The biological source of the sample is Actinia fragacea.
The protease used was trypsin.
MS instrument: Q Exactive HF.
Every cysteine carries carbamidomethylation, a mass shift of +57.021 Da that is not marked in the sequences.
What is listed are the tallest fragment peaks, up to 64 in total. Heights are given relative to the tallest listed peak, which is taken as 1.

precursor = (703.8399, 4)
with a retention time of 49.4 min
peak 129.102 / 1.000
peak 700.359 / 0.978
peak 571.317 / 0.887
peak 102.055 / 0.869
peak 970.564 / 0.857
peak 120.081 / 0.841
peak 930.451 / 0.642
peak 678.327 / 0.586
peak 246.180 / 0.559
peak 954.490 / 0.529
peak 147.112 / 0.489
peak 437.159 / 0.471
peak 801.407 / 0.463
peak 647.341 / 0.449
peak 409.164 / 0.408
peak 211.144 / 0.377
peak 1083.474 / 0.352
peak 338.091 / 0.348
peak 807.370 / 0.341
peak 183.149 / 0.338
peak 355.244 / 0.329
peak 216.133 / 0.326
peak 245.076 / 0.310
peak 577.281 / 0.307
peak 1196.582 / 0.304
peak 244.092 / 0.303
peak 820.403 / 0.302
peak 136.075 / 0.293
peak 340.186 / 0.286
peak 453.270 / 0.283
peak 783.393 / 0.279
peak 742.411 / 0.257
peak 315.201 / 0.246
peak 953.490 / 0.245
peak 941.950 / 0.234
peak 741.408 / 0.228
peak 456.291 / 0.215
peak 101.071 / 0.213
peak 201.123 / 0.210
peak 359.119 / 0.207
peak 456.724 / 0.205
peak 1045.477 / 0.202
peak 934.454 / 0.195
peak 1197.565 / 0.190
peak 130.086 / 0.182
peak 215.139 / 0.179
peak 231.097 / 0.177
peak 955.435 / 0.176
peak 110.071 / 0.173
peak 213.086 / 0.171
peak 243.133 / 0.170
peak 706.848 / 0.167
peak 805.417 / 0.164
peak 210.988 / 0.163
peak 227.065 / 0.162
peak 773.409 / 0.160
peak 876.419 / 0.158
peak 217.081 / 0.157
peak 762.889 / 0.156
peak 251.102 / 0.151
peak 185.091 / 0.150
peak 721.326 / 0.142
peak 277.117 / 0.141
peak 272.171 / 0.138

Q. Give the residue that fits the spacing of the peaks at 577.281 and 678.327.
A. Taking the difference yields 101.046, in agreement with threonine (T), residue mass 101.048.

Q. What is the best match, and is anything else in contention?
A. RVVTDETEDQDLSKIEFETSEDVK
Match probability: 99%

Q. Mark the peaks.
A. 129.102 = y1-H2O; 700.359 = b6; 571.317 = b5; 102.055 = imm. E; 120.081 = b2-NH3^2+; 930.451 = b8; 678.327 = y6; 246.180 = y2; 147.112 = y1; 801.407 = b7; 1083.474 = y9; 807.370 = y7; 355.244 = b3; 216.133 = internal-SK; 245.076 = internal-DE; 577.281 = y5; 244.092 = internal-DQ; 820.403 = y14^2+; 783.393 = b7-H2O; 941.950 = y16^2+; 456.291 = b4; 101.071 = imm. Q; 201.123 = internal-VT; 359.119 = internal-DQD; 456.724 = b8-H2O^2+; 1045.477 = b9; 130.086 = y1-NH3; 215.139 = internal-IE-CO; 231.097 = internal-ET; 213.086 = internal-ET-H2O; 243.133 = internal-IE; 227.065 = internal-DE-H2O; 773.409 = a7; 217.081 = internal-TD; 762.889 = y13^2+; 277.117 = internal-EF

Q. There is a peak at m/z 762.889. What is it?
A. The ion y13^2+ accounts for m/z 762.889: the last 13 residues (LSKIEFETSEDVK), charge 2+.